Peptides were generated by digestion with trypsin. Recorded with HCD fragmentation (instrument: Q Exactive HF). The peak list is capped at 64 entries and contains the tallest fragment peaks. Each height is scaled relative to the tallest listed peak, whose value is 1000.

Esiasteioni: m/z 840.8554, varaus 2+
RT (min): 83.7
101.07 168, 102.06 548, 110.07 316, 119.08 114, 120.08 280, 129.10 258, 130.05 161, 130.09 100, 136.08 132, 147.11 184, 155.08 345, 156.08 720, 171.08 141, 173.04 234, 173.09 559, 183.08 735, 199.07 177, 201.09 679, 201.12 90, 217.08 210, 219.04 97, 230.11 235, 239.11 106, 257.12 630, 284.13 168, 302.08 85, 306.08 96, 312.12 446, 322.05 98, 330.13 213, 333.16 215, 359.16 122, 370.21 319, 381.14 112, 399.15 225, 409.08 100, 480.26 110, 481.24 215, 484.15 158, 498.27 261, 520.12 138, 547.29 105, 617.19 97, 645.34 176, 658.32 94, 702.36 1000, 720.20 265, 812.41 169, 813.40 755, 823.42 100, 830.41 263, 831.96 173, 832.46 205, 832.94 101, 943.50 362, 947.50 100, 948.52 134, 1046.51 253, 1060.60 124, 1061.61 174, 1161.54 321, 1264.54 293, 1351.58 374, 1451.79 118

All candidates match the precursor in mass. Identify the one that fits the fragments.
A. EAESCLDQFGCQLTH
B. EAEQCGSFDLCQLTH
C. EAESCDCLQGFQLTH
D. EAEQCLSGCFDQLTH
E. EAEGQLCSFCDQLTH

The answer is C, EAESCDCLQGFQLTH.

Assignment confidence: near certain
Fragment assignments:
mz,ion
101.07,immonium Q
102.06,a1
110.07,immonium H
120.08,immonium F
156.08,y1
173.09,a2
183.08,b2-H2O
199.07,int. ES-H2O
201.09,b2
217.08,int. ES
219.04,int. CD
239.11,y2-H2O
257.12,y2
306.08,int. SCD
312.12,b3-H2O
322.05,int. CDC
330.13,b3
333.16,int. QGF
370.21,y3
399.15,b4-H2O
409.08,int. SCDC
480.26,y4-H2O
481.24,y4-NH3
498.27,y4
617.19,b6-H2O
645.34,y5
702.36,y6
720.20,b7-H2O
812.41,y7-H2O
813.40,y7-NH3
830.41,y7
943.50,y8
1046.51,y9
1161.54,y10
1264.54,y11
1351.58,y12